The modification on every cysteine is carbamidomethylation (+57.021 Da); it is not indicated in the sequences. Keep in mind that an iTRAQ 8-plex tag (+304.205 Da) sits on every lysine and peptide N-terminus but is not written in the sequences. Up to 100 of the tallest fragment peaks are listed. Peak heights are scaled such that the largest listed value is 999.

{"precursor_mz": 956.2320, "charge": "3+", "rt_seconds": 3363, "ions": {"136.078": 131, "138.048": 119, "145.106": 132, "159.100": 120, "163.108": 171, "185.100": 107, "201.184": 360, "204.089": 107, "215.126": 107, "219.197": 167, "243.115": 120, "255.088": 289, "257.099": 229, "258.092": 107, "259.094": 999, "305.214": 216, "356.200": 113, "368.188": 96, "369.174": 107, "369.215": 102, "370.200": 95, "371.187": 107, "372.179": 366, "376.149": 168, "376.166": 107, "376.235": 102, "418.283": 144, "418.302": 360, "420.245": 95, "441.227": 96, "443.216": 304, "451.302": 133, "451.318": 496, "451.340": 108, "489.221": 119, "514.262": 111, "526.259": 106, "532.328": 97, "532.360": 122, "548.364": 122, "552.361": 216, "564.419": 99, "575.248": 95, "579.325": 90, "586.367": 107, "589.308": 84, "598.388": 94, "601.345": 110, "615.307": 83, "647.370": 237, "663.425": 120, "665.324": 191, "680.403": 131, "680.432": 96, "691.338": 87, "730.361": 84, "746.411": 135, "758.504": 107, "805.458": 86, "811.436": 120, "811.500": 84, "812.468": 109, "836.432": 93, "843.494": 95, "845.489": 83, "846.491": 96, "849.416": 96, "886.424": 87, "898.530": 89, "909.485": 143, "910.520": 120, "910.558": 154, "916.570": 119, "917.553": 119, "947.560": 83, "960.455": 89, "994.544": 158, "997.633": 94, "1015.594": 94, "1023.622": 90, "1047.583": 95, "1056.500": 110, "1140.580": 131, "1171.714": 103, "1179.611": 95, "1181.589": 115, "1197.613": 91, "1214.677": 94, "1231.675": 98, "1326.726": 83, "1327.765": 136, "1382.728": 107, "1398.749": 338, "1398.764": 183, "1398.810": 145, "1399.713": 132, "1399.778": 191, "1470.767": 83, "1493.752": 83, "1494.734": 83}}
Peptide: IINIASVVGLVGNVGQANYSAAK - 90%
PTMs: only the fixed ones | Chemical formula: C114[13C]14H216N34[15N]2O37 | Mass error: +7.1 ppm | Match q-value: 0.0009 | Stretches of unproven order: I2-I4, A5-S6, V7-G9, L10-N18, S20-A22
Fragment assignments: y1 451.32, y4 680.43, y5 843.49, b1 418.30, b4 758.50, b6 916.57, b9 1171.71, b7-H2O 997.63, Y immonium 136.08, whole tag 305.21

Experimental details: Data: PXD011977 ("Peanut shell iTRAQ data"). The material is from Arachis hypogaea. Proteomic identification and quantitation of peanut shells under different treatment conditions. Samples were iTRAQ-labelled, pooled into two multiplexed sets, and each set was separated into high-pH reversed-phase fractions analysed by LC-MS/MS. Experimental condition: run type: fraction series; material: shell; extract: high-pH reversed-phase peptide fraction; itraq channels: mixed treatment conditions. enzyme=trypsin. The experiment used TripleTOF 5600 as its mass spectrometer.